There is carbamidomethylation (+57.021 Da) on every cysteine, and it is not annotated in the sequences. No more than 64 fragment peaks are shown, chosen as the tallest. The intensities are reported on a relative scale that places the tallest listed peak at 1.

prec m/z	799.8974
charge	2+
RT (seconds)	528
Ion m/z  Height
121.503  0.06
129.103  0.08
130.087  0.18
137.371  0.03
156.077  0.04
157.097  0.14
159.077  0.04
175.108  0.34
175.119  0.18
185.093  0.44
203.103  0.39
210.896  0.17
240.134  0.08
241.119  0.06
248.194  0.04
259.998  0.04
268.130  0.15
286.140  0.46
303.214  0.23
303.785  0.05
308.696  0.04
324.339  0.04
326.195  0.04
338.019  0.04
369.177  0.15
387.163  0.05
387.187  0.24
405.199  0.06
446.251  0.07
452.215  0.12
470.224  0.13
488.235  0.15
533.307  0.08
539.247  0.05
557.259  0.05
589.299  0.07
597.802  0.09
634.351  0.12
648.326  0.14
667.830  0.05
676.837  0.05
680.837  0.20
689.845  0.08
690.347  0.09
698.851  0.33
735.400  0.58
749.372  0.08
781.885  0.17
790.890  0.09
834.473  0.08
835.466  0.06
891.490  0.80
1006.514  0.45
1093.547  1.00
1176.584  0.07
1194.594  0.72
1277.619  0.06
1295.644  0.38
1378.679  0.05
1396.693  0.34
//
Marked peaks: 129.10 [int(GV-CO)], 157.10 [int(GV)], 175.11 [a2], 175.12 [y1], 185.09 [b2-H2O], 203.10 [b2], 286.14 [b3-H2O], 303.21 [y2], 387.19 [b4-H2O], 405.20 [b4], 446.25 [y8++], 488.24 [b5-H2O], 533.31 [y4], 597.80 [y11++], 634.35 [y5], 648.33 [y12++], 689.85 [y13-H2O++], 690.35 [y13-H2O++ 13C], 698.85 [y13++], 735.40 [y6], 749.37 [y14++], 790.89 [prec-H2O++], 834.47 [y7], 891.49 [y8], 1006.51 [y9], 1093.55 [y10], 1176.58 [y11-H2O], 1194.59 [y11], 1295.64 [y12], 1378.68 [y13-H2O], 1396.69 [y13]
Hits:
1. TTTTTSDGVTTTEKR - 99%
PTMs: none
Molecular formula: C63H111N19O29
Theoretical neutral mass: 1597.7795 Da
Error: +0.5 ppm
Cleavages seen: 13 of 14
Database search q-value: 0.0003
Precursor neutral mass: 1597.780 Da

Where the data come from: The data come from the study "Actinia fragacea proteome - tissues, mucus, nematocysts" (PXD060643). The sample is from Actinia fragacea. Sample details: extract: SDT buffer protein extract, trypsin digest. The peptides come from proteins digested with trypsin. Acquisition details: instrument Q Exactive HF, fragmentation HCD.